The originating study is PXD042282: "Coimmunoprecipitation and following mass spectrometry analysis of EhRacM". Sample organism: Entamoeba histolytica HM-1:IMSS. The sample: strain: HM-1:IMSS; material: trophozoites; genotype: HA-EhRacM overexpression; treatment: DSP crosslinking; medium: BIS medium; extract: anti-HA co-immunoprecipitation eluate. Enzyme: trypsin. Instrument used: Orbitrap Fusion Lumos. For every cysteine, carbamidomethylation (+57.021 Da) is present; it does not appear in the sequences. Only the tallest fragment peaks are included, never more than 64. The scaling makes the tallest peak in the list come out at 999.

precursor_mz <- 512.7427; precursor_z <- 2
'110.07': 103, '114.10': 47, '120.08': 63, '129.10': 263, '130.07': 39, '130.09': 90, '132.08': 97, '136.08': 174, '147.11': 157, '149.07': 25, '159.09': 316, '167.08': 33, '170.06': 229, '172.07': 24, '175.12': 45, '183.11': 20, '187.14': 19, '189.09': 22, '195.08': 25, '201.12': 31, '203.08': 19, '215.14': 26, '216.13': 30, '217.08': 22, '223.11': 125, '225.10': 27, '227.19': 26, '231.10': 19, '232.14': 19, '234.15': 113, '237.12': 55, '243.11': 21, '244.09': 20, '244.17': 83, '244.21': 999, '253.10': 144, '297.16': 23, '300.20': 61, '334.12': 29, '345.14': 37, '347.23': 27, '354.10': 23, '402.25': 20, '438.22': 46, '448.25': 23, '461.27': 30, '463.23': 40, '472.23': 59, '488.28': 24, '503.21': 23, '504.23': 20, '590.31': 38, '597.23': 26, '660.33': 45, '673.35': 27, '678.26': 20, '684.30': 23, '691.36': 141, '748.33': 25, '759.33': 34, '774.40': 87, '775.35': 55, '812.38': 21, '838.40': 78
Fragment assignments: 147.11 (y1), 234.15 (y2), 347.23 (y3), 461.27 (y4), 590.31 (y5), 691.36 (y6), 838.40 (y7), 334.12 (b2), 678.26 (b5), 129.10 (y1-H2O), 130.09 (y1-NH3), 216.13 (y2-H2O), 673.35 (y6-H2O), 774.40 (y7-CH4SO), 504.23 (prec-NH3²⁺), 345.14 (int TEN), 159.09 (imm W)
Match: WM[Oxidation]TENISK
Reliability: 99%
Other contenders: none in contention
PTMs: oxidation on M2
Elemental formula: C44H69N11O15S
Theoretical neutral mass: 1023.4695 Da
Mass error: +1.3 ppm
Backbone bonds with an ion: 7 of 7
Taxon: Entamoeba histolytica
Observed mass: 1023.471 Da
Order not fixed by the main ion series: none